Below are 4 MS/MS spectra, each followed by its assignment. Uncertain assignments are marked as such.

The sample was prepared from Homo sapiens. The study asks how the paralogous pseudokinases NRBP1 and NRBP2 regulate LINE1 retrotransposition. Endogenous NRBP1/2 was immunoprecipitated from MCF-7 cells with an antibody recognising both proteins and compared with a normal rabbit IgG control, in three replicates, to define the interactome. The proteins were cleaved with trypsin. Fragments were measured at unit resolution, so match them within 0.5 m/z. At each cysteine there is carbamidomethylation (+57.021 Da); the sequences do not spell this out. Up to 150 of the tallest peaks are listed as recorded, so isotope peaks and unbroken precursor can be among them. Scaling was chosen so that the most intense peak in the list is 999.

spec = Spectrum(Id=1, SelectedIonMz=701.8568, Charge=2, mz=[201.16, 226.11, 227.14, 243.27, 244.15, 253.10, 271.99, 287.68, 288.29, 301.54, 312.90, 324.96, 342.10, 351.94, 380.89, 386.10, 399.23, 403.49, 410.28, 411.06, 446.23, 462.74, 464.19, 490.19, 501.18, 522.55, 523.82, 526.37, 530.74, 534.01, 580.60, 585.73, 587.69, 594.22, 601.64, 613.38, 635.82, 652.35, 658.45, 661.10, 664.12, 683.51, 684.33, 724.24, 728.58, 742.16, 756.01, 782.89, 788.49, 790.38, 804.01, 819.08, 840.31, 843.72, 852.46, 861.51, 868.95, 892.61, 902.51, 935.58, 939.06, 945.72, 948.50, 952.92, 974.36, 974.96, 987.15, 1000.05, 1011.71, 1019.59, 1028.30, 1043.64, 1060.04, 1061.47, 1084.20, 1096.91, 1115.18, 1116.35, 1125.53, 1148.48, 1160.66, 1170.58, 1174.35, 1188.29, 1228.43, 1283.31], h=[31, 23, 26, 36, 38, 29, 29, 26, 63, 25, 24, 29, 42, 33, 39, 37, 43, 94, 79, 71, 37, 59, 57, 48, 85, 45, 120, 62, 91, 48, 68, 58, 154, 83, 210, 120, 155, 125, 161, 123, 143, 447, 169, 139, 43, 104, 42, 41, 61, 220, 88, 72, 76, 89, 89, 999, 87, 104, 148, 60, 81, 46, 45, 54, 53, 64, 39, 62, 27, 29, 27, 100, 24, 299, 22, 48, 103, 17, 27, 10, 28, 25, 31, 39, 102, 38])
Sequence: unidentified
Neutral mass: 1401.699 Da

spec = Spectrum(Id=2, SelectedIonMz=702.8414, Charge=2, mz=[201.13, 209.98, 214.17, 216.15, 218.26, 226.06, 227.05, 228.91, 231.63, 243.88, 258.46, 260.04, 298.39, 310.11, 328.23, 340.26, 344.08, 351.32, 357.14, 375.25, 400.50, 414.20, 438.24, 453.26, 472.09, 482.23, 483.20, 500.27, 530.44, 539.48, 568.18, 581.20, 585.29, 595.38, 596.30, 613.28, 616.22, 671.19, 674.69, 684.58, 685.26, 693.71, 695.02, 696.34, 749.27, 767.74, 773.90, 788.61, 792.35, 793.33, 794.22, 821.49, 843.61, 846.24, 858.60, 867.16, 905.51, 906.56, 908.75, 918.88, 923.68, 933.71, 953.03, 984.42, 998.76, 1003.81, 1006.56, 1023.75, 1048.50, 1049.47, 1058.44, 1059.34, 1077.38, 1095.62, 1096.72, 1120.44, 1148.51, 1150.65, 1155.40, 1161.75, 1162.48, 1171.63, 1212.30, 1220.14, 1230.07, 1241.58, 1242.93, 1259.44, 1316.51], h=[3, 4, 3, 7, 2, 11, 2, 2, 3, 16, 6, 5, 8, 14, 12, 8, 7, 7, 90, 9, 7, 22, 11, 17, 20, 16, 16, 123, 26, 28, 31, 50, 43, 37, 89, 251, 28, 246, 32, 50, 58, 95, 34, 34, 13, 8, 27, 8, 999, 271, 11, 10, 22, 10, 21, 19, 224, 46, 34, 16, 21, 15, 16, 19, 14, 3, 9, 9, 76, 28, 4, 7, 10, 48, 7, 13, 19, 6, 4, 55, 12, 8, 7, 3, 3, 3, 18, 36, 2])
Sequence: NELE(me)IPGQYDGR, tentative
Neutral mass: 1403.668 Da
Peak labels: 792.35 y7, 905.51 y8, 1048.50 y9, 581.20 y10 2+, 357.14 b3, 500.27 b4, 613.28 b5, 595.38 b5-H2O, 596.30 b5-NH3, 585.29 a5, 693.71 parent-H2O 2+, 793.33 y7 isotope, 906.56 y8 isotope, 1049.47 y9 isotope

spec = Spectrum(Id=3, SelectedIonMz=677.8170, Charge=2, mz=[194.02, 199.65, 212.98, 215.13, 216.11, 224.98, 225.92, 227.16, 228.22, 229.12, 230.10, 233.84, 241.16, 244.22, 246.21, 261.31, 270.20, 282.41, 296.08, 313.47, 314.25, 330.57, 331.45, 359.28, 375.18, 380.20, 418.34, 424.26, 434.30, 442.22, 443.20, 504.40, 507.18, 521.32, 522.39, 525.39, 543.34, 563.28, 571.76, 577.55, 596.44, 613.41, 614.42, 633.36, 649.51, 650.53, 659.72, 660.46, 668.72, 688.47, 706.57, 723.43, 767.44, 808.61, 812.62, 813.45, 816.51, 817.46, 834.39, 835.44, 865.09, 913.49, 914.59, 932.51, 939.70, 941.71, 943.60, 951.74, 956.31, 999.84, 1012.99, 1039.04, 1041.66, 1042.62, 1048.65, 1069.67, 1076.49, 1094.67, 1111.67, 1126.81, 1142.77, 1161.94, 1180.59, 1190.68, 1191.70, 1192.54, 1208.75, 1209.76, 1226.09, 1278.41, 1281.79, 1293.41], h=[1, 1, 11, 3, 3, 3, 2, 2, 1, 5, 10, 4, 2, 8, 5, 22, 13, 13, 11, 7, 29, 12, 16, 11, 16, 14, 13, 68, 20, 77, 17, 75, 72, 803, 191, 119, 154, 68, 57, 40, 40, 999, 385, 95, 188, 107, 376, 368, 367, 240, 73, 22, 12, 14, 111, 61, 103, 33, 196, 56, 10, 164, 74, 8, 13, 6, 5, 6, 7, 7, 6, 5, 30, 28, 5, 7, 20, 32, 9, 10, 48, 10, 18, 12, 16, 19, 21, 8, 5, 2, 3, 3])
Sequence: (+26)-ADTQTYQPYNK, good
From protein: Enhancer of rudimentary homolog (ERH, P84090); Neutral mass: 1353.619 Da
Peak labels: 261.31 y2, 521.32 y4, 649.51 y5, 812.62 y6, 913.49 y7, 1041.66 y8, 571.76 y9 2+, 314.25 b3, 442.22 b4, 543.34 b5, 834.39 b7, 1094.67 b9, 1208.75 b10, 504.40 y4-NH3, 525.39 b5-H2O, 688.47 b6-H2O, 816.51 b7-H2O, 1076.49 b9-H2O, 668.72 parent-H2O 2+, 443.20 b4 isotope, 522.39 y4 isotope, 813.45 y6 isotope, 835.44 b7 isotope, 914.59 y7 isotope, 1209.76 b10 isotope

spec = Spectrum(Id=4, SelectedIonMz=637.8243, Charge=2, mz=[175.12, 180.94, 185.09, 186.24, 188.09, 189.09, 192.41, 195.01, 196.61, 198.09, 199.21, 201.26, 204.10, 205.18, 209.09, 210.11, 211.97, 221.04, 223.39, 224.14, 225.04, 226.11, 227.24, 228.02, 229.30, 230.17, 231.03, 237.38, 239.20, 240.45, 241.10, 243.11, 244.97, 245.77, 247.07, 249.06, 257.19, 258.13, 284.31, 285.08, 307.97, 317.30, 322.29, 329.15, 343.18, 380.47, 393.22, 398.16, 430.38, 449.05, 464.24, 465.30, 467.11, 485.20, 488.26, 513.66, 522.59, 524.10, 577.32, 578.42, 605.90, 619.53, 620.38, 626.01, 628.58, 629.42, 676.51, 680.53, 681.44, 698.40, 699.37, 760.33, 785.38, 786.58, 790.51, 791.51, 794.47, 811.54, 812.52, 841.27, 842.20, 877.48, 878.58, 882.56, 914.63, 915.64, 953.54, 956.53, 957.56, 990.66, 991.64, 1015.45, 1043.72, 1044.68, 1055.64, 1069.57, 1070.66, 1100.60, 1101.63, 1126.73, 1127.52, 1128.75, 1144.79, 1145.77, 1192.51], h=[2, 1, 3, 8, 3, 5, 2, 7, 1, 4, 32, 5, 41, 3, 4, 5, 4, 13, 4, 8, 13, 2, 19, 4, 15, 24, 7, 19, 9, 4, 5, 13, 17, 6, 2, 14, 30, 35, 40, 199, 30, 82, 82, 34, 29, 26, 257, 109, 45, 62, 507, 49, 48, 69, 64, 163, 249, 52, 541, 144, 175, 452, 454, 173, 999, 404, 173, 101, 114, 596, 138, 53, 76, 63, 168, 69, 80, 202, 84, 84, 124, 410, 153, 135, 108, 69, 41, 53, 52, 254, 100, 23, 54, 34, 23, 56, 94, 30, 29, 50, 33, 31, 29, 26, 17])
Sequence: (+26)-EELSNVLAAM(ox)R, tentative
Neutral mass: 1273.634 Da
Peak labels: 322.29 y2, 393.22 y3, 464.24 y4, 577.32 y5, 676.51 y6, 790.51 y7, 877.48 y8, 990.66 y9, 285.08 b2, 398.16 b3, 485.20 b4, 698.40 b6, 811.54 b7, 882.56 b8, 953.54 b9, 1100.60 b10, 467.11 b4-H2O, 680.53 b6-H2O, 681.44 b6-NH3, 794.47 b7-NH3, 257.19 a2, 628.58 parent-H2O 2+, 465.30 y4 isotope, 578.42 y5 isotope, 699.37 b6 isotope, 791.51 y7 isotope, 812.52 b7 isotope, 878.58 y8 isotope, 991.64 y9 isotope